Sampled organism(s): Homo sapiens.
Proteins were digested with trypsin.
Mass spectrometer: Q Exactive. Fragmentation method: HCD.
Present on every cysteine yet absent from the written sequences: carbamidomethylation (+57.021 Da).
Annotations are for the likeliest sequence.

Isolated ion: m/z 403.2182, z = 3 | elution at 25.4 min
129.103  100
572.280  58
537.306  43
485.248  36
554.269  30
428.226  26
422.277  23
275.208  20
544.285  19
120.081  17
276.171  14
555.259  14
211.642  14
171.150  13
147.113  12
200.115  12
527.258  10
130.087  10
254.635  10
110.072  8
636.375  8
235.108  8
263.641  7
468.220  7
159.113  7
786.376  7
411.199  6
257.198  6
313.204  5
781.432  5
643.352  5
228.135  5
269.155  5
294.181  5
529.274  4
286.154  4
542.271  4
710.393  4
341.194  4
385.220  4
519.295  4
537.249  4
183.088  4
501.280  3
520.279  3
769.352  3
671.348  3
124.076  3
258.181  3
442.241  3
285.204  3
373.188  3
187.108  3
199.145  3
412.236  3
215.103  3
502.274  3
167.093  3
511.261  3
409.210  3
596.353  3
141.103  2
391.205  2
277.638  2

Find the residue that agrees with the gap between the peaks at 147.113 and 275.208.
Gap 128.095: lysine (K), residue mass 128.095.

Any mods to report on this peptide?
Reportable modification: yes; carbamylation on the N-terminus.

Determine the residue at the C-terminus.
Lysine, K.

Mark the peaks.
- 147.113: y1
- 275.208: y2
- 422.277: y3
- 211.642: y3++
- 537.306: y4
- 269.155: y4++
- 636.375: y5
- 200.115: b1
- 428.226: b3
- 485.248: b4
- 572.280: b5
- 671.348: b6
- 786.376: b7
- 129.103: y1-H2O
- 130.087: y1-NH3
- 257.198: y2-H2O
- 258.181: y2-NH3
- 519.295: y4-H2O
- 520.279: y4-NH3
- 411.199: b3-NH3
- 468.220: b4-NH3
- 554.269: b5-H2O
- 277.638: b5-H2O++
- 769.352: b7-NH3
- 285.204: a2
- 544.285: a5
- 643.352: a6
- 159.113: internal SV-CO
- 187.108: internal SV
- 215.103: internal VD
- 276.171: internal FK
- 120.081: imm F

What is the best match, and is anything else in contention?
[+43.0058]-RLDGSVDFKK
How sure: 90%
Other possibilities: none close